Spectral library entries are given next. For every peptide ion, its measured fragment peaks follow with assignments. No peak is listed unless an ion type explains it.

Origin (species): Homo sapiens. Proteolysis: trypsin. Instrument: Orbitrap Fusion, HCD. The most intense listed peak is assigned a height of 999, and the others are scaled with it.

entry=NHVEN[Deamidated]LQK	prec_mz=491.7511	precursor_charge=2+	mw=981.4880
n  m/z (Th)  norm. int.  ion
1  129.102  655  y1-H2O
2  130.086  263  y1-NH3
3  147.113  435  y1
4  224.115  119  a2
5  235.083  828  b2-NH3
6  237.135  127  int. HV
7  242.149  148  int. LQ
8  252.108  999  b2
9  257.160  314  y2-H2O
10  258.145  321  y2-NH3
11  275.171  211  y2
12  351.177  386  b3
13  388.252  242  y3
14  434.729  227  y7++
15  480.219  214  b4
16  486.258  119  y4-NH3
17  503.285  255  y4
18  578.219  163  b5-NH3
19  595.253  235  b5
20  614.318  177  y5-H2O
21  632.327  267  y5
22  708.336  285  b6
23  731.390  362  y6
Probability: 99%